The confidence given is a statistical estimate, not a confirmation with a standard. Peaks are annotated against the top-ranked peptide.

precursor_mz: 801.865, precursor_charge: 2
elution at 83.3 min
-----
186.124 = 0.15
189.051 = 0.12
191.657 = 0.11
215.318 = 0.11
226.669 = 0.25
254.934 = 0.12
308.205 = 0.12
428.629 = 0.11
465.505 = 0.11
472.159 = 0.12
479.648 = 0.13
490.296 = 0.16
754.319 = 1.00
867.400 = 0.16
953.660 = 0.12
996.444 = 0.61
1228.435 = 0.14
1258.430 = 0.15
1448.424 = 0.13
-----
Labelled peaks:
mz,ion
490.296,b2
754.319,b4
867.400,b5
996.444,b6
Candidates:
1) [+304.2071]-GQC[+45.9877]DLELINVC[+45.9877] [favoured]

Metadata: Sample: Homo sapiens. The sample: strain: LNCaP; material: nuclear lysate. The protease here was trypsin. Data were collected with HCD fragmentation on Orbitrap Exploris 480.